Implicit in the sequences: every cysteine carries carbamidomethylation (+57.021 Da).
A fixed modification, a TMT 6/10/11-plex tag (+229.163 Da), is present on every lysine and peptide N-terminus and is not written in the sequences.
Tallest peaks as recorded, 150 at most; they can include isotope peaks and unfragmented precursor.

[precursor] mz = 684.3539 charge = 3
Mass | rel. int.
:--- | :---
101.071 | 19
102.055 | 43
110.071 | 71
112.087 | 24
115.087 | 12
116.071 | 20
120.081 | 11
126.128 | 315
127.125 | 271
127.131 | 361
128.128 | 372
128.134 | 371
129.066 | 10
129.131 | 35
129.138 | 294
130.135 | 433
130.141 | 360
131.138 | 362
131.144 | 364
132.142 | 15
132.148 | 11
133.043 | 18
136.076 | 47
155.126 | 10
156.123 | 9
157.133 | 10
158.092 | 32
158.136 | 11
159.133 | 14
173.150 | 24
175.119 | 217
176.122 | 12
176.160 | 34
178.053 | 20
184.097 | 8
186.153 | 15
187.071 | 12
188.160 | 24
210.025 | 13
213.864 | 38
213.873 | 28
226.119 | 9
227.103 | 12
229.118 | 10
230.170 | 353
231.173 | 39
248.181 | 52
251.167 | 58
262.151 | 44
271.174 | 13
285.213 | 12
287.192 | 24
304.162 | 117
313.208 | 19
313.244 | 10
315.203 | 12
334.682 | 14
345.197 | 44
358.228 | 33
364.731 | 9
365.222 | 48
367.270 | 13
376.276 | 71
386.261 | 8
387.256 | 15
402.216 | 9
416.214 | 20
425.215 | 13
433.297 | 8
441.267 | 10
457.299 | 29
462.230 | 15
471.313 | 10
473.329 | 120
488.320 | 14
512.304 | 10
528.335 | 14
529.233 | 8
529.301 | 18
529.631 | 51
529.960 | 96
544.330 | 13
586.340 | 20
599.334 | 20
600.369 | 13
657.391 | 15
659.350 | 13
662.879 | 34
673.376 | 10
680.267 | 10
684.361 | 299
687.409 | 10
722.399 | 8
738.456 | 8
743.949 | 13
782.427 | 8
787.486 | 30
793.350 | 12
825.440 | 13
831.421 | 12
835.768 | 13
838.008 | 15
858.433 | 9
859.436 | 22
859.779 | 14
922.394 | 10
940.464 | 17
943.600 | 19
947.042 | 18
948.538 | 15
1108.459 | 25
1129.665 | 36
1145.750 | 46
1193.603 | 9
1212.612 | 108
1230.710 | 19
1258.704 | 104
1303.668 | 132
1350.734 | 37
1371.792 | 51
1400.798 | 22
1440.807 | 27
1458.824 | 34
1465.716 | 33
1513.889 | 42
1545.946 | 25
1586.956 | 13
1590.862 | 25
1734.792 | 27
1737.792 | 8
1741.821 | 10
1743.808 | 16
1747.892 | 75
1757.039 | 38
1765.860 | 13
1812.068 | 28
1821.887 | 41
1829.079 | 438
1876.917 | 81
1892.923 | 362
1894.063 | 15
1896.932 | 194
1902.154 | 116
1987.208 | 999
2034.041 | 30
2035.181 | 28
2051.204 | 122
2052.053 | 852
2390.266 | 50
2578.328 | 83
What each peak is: 175.119 y1+ +R, 304.162 y2+ +E, 680.267 y5+ +SCE, 793.350 y6+ +L, 922.394 y7+ +E, 1108.459 y9+ +GE, 1465.716 y10+ +K, 287.192 b1+ +G, 358.228 b2+ +A, 457.299 b3+ +V, 586.340 b4+ +E, 943.600 b5+ +K, 1129.665 b7+ +GE, 1258.704 b8+ +E, 1371.792 b9+ +L, 1458.824 b10+ +S, 1747.892 b12+ +CE, 158.092 y1-NH3+, 1440.807 b10-H2O+, 1230.710 a8+, 102.055 imm(E), 112.087 imm(R-NH3), 133.043 imm(C(cam)), 230.170 cleaved tag, 126.128 reporter ion, 127.125 reporter ion, 127.131 reporter ion, 128.128 reporter ion, 128.134 reporter ion, 129.131 reporter ion, 129.138 reporter ion, 130.135 reporter ion, 130.141 reporter ion, 131.138 reporter ion, 131.144 reporter ion, 132.142 reporter ion isotope, 132.148 reporter ion isotope, 176.122 y1+ isotope, 231.173 cleaved tag isotope
Best candidate: GAVEKGEELSCEER (prob. 90%)
Elemental formula: C79[13C]8H145N21[15N]2O31S
Calculated monoisotopic mass: 2050.0407 Da
Explained intensity: 45%
Cleavages seen: 11 of 13
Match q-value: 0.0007
Source protein: 14-3-3 protein sigma (SFN, P31947)
Protein's organism: Homo sapiens
Stretches of unproven order: G6-E7, C11-E12

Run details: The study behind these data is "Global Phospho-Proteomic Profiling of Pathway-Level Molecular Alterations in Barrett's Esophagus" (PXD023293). The sample derives from Homo sapiens. Sample conditions: material: esophageal biopsy; multiplexed: Barrett's esophagus, paired adjacent normal and non-Barrett's control biopsies. For digestion, trypsin was used. Instrument for these spectra: Q Exactive HF-X. Processing: isotope clusters collapsed and converted to charge 1; other peaks left as measured.